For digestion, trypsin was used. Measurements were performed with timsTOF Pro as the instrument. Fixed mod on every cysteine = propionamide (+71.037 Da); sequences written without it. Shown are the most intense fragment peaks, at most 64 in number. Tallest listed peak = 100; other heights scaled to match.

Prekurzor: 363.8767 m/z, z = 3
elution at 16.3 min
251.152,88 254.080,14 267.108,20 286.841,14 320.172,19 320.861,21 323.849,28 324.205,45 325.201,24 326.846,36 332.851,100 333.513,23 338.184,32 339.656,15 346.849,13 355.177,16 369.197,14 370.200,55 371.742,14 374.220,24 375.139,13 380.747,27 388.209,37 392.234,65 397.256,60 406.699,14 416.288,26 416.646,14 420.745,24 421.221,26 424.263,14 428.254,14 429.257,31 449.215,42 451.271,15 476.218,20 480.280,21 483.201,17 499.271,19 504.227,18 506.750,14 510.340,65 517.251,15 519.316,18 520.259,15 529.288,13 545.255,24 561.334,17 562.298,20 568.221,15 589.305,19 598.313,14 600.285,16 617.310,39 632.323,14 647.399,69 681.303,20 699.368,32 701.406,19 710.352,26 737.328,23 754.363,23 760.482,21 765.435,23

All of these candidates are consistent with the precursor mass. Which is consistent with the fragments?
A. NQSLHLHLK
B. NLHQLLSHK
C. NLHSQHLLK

The answer is A.

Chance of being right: 0.98
What each peak is:
y5++ 324.205
b6-H2O++ 338.184
y6++ 380.747
y3 397.256
y7++ 424.263
y4 510.340
y5 647.399
y6 760.482